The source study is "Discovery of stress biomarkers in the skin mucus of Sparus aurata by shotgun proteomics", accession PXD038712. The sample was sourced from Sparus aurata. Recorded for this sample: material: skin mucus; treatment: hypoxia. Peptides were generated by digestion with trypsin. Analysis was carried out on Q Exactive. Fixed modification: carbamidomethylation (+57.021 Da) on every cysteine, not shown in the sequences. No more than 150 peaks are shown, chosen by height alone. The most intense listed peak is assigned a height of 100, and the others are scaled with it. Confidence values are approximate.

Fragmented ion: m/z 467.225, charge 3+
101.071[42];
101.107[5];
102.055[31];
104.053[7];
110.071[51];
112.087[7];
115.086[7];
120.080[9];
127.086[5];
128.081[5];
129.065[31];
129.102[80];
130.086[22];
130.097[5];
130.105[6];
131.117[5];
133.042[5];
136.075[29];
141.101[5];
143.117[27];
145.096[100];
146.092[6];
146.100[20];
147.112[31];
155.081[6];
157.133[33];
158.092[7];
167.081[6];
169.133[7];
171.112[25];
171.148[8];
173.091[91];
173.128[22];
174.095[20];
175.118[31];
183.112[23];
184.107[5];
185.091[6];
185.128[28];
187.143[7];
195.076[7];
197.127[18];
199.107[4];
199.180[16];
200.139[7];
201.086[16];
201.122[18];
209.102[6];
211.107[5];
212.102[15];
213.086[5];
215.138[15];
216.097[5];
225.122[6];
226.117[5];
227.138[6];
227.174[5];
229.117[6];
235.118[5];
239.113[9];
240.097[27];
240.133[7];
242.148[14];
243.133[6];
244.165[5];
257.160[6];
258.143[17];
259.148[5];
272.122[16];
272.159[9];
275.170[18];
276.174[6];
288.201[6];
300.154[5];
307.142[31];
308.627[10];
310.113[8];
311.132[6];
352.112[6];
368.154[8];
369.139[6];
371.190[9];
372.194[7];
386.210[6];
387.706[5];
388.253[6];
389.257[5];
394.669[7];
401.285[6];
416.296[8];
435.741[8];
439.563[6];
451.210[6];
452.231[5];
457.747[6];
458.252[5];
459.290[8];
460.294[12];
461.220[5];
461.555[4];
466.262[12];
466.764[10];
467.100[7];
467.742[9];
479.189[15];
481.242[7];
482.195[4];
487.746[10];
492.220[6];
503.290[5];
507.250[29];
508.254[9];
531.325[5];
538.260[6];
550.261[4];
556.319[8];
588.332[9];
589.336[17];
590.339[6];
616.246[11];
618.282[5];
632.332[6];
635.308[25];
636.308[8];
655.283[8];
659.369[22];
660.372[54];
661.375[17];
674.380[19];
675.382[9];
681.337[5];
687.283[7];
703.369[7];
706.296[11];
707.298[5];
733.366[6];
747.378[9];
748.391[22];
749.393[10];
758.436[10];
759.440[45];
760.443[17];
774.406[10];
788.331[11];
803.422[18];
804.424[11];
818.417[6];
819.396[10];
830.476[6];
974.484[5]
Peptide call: QQELLTAHGDCK - confident, 99%
Modifications: only the fixed ones; Share of listed intensity explained: 23%; Backbone bonds with an ion: 7 of 11; Protein match: RING-type E3 ubiquitin transferase (ZNF598, A0A671X8I0); Location: 862-873; Taxon: Sparus aurata; Measured neutral mass: 1398.653 Da
Fragment assignments: a1 (101.071); imm K (101.107); imm E (102.055); imm H (110.071); y1-H2O (129.102); y1-NH3 (130.086); y1-H2O 13C (130.105); imm C(cam) (133.042); y1 (147.112); b2-H2O (239.113); y4++ (240.097); y2 (307.142); y5++ (308.627); b3-H2O (368.154); b3-NH3 (369.139); y7++ (394.669); y8++ (451.210); b8-H2O++ (452.231); precursor-H2O+++ (461.220); precursor-H2O+++ 13C (461.555); y4 (479.189); b4-H2O (481.242); b10-H2O++ (538.260); y5 (616.246); y6 (687.283); y7 (788.331)
Another precursor seems to contribute: TAVAEAIQK/2 at m/z 465.77, with b2 (173.091); b3 (272.159); y2 (275.170); y3 (388.253); y4 (459.290); y5 (588.332); y6 (659.369); y7 (758.436)